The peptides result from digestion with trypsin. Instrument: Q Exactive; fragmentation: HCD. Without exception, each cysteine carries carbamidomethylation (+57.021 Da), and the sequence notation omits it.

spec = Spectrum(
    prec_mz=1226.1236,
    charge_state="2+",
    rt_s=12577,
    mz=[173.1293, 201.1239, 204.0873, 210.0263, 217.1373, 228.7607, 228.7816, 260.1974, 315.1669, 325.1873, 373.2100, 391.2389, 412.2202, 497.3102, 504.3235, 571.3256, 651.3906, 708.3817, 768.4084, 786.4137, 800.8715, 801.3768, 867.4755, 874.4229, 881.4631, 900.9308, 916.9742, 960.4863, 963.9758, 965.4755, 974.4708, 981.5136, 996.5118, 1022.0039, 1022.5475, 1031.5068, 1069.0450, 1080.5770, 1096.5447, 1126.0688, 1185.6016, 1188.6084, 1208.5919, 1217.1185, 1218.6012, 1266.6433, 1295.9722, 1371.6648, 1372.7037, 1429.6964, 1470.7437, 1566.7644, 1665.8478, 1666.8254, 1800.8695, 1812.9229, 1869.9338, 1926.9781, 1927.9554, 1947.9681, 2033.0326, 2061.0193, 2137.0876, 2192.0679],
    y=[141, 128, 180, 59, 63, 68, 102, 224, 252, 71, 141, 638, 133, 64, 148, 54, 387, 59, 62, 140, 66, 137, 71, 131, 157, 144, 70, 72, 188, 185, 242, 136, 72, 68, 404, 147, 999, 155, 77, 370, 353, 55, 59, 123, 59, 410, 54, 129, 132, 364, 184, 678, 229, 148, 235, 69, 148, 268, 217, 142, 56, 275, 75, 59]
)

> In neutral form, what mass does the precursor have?
The value is 2450.233 Da, the product of (m/z − 1.00728) and 2.

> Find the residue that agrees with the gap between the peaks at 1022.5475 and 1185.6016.
Difference 163.0541, in line with tyrosine (Y) (residue mass 163.0633).

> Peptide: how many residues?
Residue count: 22.

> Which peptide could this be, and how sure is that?
SINPLGGFVHYGEVTNDFIMLK
Estimated confidence: confident

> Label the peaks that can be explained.
m/z 173.13: a2
m/z 201.12: b2
m/z 260.20: y2
m/z 315.17: b3
m/z 325.19: int. INP
m/z 391.24: y3
m/z 412.22: b4
m/z 504.32: y4
m/z 571.33: int. PLGGFV
m/z 651.39: y5
m/z 768.41: b8-H2O
m/z 786.41: b8
m/z 867.48: b9-H2O
m/z 900.93: b17 2+
m/z 963.98: y17 2+
m/z 965.48: b18-H2O 2+
m/z 974.47: b18 2+
m/z 981.51: y8
m/z 1022.00: b19-H2O 2+
m/z 1022.55: b10
m/z 1069.05: y19 2+
m/z 1080.58: y9
m/z 1096.54: b20 2+
m/z 1126.07: y20 2+
m/z 1185.60: b11
m/z 1217.12: precursor-H2O 2+
m/z 1266.64: y11
m/z 1371.66: b13
m/z 1429.70: y12
m/z 1470.74: b14
m/z 1566.76: y13
m/z 1665.85: y14
m/z 1800.87: b17
m/z 1812.92: y15
m/z 1869.93: y16
m/z 1926.98: y17
m/z 2033.03: a19
m/z 2061.02: b19
m/z 2137.09: y19
m/z 2192.07: b20

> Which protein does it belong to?
Large ribosomal subunit protein uL3 (Rpl3, P27659), residues 313 to 334 (shared; other genes: 1).